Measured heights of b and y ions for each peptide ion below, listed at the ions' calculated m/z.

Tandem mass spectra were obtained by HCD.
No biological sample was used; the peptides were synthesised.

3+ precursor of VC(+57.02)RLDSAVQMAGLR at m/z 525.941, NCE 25
	175.119: 9 y1
	208.634: 1 y4++
	260.106: 3 b2
	274.155: 6 y5++
	288.203: 2 y2
	322.663: 3 b5++
	338.184: 10 y6++
	345.224: 27 y3
	366.179: 4 b6++
	387.718: 5 y7++
	401.697: 28 b7++
	416.207: 2 b3
	416.262: 60 y4
	451.232: 15 b8++
	515.261: 26 b9++
	529.292: 2 b4
	547.302: 90 y5
	580.781: 6 b10++
	616.300: 3 b11++
	644.318: 21 b5
	644.810: 8 b12++
	675.361: 99 y6
	731.350: 9 b6
	738.874: 7 y13++
	774.429: 9 y7
	802.388: 100 b7
	901.456: 39 b8
	1029.515: 12 b9

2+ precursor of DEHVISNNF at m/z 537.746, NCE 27
	166.086: 90 y1
	245.077: 8 b2
	280.129: 21 y2
	341.164: 7 b6++
	382.136: 29 b3
	398.185: 4 b7++
	455.207: 19 b8++
	481.204: 86 y4
	594.288: 100 y5
	681.320: 23 b6
	795.363: 35 b7
	909.406: 46 b8

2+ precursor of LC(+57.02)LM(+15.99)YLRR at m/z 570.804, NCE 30
	175.119: 100 y1
	274.122: 75 b2
	387.206: 11 b3
	434.247: 14 y6++
	607.367: 9 y4
	867.487: 11 y6
	966.490: 14 b7

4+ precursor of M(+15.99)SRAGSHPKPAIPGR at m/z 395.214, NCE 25
	165.100: 25 y3++
	175.119: 8 y1
	221.642: 1 y4++
	232.140: 8 y2
	305.687: 2 y6++
	329.193: 100 y3
	353.873: 1 y10+++
	355.847: 1 b10+++
	372.166: 9 b7++
	379.526: 5 b11+++
	396.560: 1 y12+++
	417.221: 5 b12+++
	418.261: 2 y8++
	420.693: 1 b8++
	442.277: 2 y4
	477.604: 1 y14+++
	484.740: 6 b9++
	513.314: 1 y5
	519.234: 1 b5
	533.267: 1 b10++
	568.785: 36 b11++
	594.336: 1 y12++
	606.266: 4 b6
	610.367: 6 y6
	625.327: 14 b12++
	743.325: 9 b7
	968.473: 1 b9